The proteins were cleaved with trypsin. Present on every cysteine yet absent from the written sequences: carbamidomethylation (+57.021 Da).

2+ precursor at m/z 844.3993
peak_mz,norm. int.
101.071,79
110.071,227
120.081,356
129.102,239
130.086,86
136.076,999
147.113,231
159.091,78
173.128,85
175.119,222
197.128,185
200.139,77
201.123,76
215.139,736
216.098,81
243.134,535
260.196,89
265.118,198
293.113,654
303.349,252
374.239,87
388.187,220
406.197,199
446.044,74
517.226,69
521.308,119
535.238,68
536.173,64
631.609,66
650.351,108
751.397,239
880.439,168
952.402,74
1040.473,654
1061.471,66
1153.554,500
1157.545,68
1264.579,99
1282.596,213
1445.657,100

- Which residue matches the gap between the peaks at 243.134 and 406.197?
  The spacing comes out at 163.063. That corresponds to tyrosine (Y), residue mass 163.063.

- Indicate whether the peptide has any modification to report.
  Yes, the peptide carries deamidation on Q7.

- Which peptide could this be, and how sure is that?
  EIYELCQ[Deamidated]TEFNIK (confidence 99%)

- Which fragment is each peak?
  147.113 y1 | 260.196 y2 | 374.239 y3 | 521.308 y4 | 650.351 y5 | 751.397 y6 | 880.439 y7 | 1040.473 y8 | 1153.554 y9 | 1282.596 y10 | 1445.657 y11 | 243.134 b2 | 406.197 b3 | 535.238 b4 | 129.102 y1-18 | 130.086 y1-17 | 1264.579 y10-18 | 388.187 b3-18 | 517.226 b4-18 | 215.139 a2 | 265.118 internal YE-28 | 293.113 internal YE | 120.081 imm F | 136.076 imm Y

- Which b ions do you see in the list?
  b2, b3 and b4.

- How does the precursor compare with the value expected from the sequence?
  Calculation gives m/z 844.3978, hence an error of +1.8 ppm.